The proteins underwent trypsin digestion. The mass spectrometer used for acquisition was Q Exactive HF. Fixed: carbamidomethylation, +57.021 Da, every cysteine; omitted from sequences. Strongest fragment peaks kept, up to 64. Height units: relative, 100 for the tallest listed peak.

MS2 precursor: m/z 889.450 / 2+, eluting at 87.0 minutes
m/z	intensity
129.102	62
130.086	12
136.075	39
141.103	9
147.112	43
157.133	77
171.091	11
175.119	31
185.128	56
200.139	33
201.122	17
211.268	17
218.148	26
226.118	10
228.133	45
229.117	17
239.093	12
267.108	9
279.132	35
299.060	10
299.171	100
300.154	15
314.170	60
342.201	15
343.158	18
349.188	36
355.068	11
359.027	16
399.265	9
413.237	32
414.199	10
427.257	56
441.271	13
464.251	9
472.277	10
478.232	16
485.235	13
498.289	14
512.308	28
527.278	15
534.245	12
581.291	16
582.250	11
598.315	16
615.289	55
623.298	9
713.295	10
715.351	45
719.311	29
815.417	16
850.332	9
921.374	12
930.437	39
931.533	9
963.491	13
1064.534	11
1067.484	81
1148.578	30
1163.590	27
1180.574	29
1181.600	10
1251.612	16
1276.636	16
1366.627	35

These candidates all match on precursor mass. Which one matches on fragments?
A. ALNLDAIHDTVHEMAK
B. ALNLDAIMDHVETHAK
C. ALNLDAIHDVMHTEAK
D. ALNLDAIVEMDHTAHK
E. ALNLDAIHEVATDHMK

ALNLDAIHDTVHEMAK (A). b and y ions matched to peaks: 20 for A, 11 for B, 14 for C, 10 for D and 11 for E.

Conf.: 99%
Annotation:
147.112,y_1
218.148,y_2
349.188,y_3
478.232,y_4
615.289,y_5
815.417,y_7
930.437,y_8
1067.484,y_9
534.245,y_9^2
1180.574,y_10
1251.612,y_11
1366.627,y_12
185.128,b_2
299.171,b_3
527.278,b_5
598.315,b_6
963.491,b_9
1064.534,b_10
1163.590,b_11
715.351,b_13^2
129.102,y_1-H2O
130.086,y_1-NH3
200.139,y_2-H2O
201.122,y_2-NH3
581.291,b_6-NH3
157.133,a_2
228.133,LN internal
229.117,LD internal
267.108,HE internal
300.154,LDA internal
343.158,NLD internal
413.237,LDAI internal
414.199,NLDA internal